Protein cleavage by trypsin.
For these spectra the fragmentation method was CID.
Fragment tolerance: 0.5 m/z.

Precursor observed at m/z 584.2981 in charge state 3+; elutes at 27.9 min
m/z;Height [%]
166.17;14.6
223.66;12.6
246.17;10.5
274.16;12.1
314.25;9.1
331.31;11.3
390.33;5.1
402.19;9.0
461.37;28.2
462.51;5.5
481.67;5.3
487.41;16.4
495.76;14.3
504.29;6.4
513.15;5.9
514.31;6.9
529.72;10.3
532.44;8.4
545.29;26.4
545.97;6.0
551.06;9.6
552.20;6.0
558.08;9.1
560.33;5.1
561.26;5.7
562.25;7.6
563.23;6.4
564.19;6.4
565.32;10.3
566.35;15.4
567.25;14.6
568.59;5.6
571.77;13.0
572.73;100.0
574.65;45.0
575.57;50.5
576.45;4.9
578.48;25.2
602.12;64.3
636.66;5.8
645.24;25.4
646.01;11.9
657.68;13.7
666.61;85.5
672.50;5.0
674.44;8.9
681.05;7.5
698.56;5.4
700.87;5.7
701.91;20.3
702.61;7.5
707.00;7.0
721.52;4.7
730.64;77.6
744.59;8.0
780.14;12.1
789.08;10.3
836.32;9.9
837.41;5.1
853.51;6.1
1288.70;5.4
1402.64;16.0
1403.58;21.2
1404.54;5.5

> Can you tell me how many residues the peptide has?
Its length is 14 residues.

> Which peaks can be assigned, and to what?
166.17: y(2)++, 223.66: y(3)++, 274.16: b(2)-H2O, 314.25: y(2)-NH3, 331.31: y(2), 402.19: b(3)-H2O, 495.76: y(8)++ or b(8)++, 545.29: y(9)++, 561.26: y(4), 578.48: parent-H2O+++, 602.12: y(10)++, 645.24: b(5)-NH3, 666.61: y(11)++, 701.91: b(12)-H2O++, 721.52: y(12)-H2O++, 730.64: y(12)++, 780.14: b(13)-H2O++, 789.08: b(13)++, 1288.70: b(11)-NH3, 1402.64: b(12)-H2O, 1403.58: b(12)-NH3, 1404.54: b(12)-NH3 M+1

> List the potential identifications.
QYKEIVTQAEDDRR
Probability: 0.99

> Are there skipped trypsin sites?
Missed after K3 and R13; count 2.

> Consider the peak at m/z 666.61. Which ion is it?
It is y(11)++ at m/z 666.61: the last 11 residues (EIVTQAEDDRR), charge 2+.

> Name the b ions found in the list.
b13.